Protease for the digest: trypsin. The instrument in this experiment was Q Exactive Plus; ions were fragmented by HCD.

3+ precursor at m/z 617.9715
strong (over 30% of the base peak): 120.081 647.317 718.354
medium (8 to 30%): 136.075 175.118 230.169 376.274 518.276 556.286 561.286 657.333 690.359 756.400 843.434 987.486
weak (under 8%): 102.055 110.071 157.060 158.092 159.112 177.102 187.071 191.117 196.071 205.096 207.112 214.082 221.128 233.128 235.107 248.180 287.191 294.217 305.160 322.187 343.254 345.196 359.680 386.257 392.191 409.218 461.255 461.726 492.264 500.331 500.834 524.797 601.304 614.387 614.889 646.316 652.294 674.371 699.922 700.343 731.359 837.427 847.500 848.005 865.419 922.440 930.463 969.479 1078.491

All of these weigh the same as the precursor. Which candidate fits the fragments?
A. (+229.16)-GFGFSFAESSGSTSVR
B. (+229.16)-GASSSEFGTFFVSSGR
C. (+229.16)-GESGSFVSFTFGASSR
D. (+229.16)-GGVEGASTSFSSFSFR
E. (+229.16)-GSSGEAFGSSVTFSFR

E, peptide (+229.16)-GSSGEAFGSSVTFSFR. The matched b and y ions number 2 for A, 2 for B, 3 for C, 5 for D and 16 for E.

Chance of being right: 0.99
Assigned peaks: 102.06 -> imm E; 120.08 -> imm F; 158.09 -> y1-NH3; 175.12 -> y1; 177.10 -> internal-FG-CO; 187.07 -> internal-GE; 205.10 -> internal-FG; 207.11 -> internal-FS-CO; 230.17 -> intact tag; 235.11 -> internal-FS; 287.19 -> b1; 305.16 -> y2-NH3; 322.19 -> y2; 392.19 -> y3-NH3; 409.22 -> y3; 461.26 -> b3; 518.28 -> b4; 556.29 -> y4; 647.32 -> b5; 657.33 -> y5; 690.36 -> a6; 700.34 -> b6-H2O; 718.35 -> b6; 756.40 -> y6; 837.43 -> a7; 843.43 -> y7; 865.42 -> b7; 922.44 -> b8; 930.46 -> y8; 969.48 -> y9-H2O; 987.49 -> y9; 1078.49 -> b10-H2O